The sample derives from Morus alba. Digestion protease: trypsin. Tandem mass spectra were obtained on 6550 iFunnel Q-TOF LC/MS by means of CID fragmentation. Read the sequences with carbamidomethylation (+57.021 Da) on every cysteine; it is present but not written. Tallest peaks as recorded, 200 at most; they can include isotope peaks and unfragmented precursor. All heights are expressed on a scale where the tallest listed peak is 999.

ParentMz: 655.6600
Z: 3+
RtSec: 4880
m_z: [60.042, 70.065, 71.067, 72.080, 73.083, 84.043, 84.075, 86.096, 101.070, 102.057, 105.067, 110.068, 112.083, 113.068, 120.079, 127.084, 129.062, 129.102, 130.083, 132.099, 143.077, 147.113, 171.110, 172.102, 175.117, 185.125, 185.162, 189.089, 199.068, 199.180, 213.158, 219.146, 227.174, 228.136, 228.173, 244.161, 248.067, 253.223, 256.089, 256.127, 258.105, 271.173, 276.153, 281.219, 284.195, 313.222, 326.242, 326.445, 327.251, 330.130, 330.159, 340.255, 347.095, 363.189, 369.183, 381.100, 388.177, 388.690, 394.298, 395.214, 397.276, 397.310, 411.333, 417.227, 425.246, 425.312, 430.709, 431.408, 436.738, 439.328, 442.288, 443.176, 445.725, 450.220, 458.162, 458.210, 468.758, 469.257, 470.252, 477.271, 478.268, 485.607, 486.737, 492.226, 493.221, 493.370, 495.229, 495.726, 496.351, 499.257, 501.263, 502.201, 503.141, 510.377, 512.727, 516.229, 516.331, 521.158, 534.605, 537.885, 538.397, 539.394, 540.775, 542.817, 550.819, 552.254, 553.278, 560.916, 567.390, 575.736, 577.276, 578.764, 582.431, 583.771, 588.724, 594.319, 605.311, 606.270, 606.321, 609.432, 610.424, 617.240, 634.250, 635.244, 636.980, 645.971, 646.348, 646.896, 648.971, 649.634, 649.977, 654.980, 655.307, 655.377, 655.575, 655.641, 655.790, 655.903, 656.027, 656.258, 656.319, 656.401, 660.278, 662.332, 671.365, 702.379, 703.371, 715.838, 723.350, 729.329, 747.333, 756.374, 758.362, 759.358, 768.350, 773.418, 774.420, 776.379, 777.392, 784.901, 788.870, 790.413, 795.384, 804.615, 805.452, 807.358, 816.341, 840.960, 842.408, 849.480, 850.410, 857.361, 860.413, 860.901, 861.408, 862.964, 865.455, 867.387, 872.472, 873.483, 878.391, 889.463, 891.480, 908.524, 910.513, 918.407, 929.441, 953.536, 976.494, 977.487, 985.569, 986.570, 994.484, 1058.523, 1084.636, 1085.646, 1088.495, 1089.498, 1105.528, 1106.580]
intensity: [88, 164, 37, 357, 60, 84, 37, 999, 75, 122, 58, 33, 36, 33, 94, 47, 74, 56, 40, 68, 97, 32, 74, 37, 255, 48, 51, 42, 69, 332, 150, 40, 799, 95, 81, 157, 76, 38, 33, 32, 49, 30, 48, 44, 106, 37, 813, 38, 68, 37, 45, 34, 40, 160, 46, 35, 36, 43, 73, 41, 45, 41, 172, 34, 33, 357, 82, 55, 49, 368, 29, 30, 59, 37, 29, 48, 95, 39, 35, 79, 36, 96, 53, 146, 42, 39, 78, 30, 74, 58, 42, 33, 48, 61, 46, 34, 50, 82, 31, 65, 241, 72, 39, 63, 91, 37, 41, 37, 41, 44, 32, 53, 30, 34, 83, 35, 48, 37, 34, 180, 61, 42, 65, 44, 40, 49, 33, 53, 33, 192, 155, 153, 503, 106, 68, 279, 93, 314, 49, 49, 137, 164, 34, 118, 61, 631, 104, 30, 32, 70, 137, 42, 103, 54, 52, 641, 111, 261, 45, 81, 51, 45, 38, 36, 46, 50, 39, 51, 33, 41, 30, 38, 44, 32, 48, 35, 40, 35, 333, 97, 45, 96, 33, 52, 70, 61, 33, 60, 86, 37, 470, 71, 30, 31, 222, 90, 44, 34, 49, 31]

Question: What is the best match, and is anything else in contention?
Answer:
1) SCDASLLLESLNGIESEK - strong, 90%

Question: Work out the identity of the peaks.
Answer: 147.113 = y1 | 276.153 = y2 | 363.189 = y3 | 492.226 = y4 | 605.311 = y5 | 662.332 = y6 | 776.379 = y7 | 388.690 = y7++ | 889.463 = y8 | 976.494 = y9 | 1105.528 = y10 | 553.278 = y10++ | 248.067 = b2 | 521.158 = b5 | 634.250 = b6 | 747.333 = b7 | 860.413 = b8 | 129.102 = y1-H2O | 758.362 = y7-H2O | 1088.495 = y10-NH3 | 729.329 = b7-H2O | 842.408 = b8-H2O | 649.977 = prec-NH3+++ | 84.043 = immonium E-H2O | 86.096 = immonium L/I | 1089.498 = y10-NH3 iso1
Probably co-isolated: ILVLVAGEDILR [z=2] - 175.117 = y1 | 227.174 = b2 | 326.242 = b3 | 439.328 = b4 | 538.397 = b5 | 609.432 = b6 | 702.379 = y6 | 985.569 = y9 | 1084.636 = y10